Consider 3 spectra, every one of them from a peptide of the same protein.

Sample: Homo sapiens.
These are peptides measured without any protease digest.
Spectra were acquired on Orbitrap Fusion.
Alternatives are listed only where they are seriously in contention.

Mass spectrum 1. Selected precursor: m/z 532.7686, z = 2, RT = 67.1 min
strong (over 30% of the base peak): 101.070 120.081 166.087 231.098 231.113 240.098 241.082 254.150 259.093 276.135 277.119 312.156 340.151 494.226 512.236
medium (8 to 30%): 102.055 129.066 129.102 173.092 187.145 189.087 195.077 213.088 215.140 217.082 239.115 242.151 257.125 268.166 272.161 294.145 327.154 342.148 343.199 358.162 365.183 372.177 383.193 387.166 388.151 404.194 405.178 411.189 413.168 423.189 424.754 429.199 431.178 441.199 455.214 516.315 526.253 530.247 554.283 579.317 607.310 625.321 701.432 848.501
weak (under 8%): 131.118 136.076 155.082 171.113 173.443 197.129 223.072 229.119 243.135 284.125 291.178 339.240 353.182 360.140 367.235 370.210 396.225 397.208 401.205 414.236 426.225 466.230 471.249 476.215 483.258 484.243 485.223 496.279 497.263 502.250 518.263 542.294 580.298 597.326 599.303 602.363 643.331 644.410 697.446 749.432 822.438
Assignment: EEVATLQQF (99%)
Fragment matches: y1 +F (166.087), y2 +Q (294.145), b2 +EE (259.093), b3 +V (358.162), b4 +A (429.199), b5 +T (530.247), b6 +L (643.331), y2-H2O (276.135), y2-NH3 (277.119), y3-H2O (404.194), y3-NH3 (405.178), y4-NH3 (518.263), b2-H2O (241.082), b3-H2O (340.151), b4-H2O (411.189), b5-H2O (512.236), b6-H2O (625.321), a1 (102.055), a2 (231.098), a4 (401.205), a5 (502.250), int VAT-H2O (254.150), int VAT (272.161), int TLQ (343.199), int LQQ (370.210), int ATLQ (414.236), immonium Q (101.070), immonium F (120.081)

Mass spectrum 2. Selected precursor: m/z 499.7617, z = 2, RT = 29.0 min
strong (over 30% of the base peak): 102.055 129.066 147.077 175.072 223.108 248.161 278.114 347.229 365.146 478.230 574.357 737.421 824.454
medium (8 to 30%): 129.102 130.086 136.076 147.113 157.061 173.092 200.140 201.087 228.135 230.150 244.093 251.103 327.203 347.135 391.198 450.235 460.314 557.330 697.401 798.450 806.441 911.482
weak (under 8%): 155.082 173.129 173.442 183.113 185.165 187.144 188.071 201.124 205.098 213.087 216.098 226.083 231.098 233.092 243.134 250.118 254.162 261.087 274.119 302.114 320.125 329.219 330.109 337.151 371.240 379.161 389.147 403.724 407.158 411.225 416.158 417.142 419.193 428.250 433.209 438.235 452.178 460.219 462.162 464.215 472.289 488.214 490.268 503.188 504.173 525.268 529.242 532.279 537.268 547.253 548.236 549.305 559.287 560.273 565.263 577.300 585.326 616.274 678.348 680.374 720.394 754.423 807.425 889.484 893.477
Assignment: SSSYNIVTK (99%)
Fragment matches: y1 +K (147.113), y2 +T (248.161), y3 +V (347.229), y4 +I (460.314), y5 +N (574.357), y6 +Y (737.421), y7 +S (824.454), y8 +S (911.482), b2 +SS (175.072), y1-H2O (129.102), y1-NH3 (130.086), y2-H2O (230.150), y3-H2O (329.219), y5-NH3 (557.330), y6-NH3 (720.394), y7-H2O (806.441), y7-NH3 (807.425), y7-H2O++ (403.724), y8-H2O (893.477), b2-H2O (157.061), b3-H2O (244.093), b4-H2O (407.158), a2 (147.077), int VT-CO (173.129), int VT-H2O (183.113), int NI-CO (200.140), int VT (201.124), int SY-CO (223.108), int NI (228.135), int SY-H2O (233.092), int YN-CO (250.118), int SY (251.103), int YN (278.114), int NIV (327.203), int SYN-H2O (347.135), int SYN (365.146), int YNI (391.198), int NIVT (428.250), int SSYN (452.178), int SYNI (478.230), int YNIV (490.268), immonium Y (136.076)

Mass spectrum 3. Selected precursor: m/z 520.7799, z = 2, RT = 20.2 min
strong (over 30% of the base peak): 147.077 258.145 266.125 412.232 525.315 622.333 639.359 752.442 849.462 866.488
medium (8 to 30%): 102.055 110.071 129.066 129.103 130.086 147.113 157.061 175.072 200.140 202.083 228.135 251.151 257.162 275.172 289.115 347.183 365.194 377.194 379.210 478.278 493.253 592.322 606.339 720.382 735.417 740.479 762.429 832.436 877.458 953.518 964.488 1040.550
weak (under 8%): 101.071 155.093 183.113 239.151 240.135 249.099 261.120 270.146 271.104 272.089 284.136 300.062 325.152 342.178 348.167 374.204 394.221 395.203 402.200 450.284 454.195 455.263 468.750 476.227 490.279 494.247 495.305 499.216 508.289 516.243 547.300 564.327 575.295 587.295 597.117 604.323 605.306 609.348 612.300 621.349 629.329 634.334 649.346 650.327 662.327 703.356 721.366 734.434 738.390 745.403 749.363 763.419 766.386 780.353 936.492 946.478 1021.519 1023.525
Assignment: SSNLNLHQK (99%)
Fragment matches: y1 +K (147.113), y2 +Q (275.172), y3 +H (412.232), y4 +L (525.315), y5 +N (639.359), y6 +L (752.442), y7 +N (866.488), y8 +S (953.518), b2 +SS (175.072), b3 +N (289.115), b4 +L (402.200), b5 +N (516.243), b6 +L (629.329), b7 +H (766.386), y1-H2O (129.103), y1-NH3 (130.086), y2-H2O (257.162), y2-NH3 (258.145), y3-H2O (394.221), y3-NH3 (395.203), y4-NH3 (508.289), y5-NH3 (622.333), y6-NH3 (735.417), y7-NH3 (849.462), y8-NH3 (936.492), y8-NH3++ (468.750), b2-H2O (157.061), b3-H2O (271.104), b3-NH3 (272.089), b5-NH3 (499.216), b6-NH3 (612.300), b7-NH3 (749.363), a2 (147.077), a3 (261.120), a4 (374.204), a7 (738.390), prec (1040.550), int NL-CO (200.140), int SN (202.083), int NL (228.135), int LH (251.151), int HQ (266.125), int NLN (342.178), int NLH (365.194), int LHQ (379.210), int NLNL (455.263), int LNLH (478.278), int NLHQ (493.253), immonium Q (101.071), immonium H (110.071)

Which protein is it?
Zinc finger protein basonuclin-1 (BNC1, Q01954).

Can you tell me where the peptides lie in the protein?
EEVATLQQF (162-170), SSSYNIVTK (323-331), SSNLNLHQK (769-777).

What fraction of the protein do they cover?
They cover 27 of 994 residues (3%).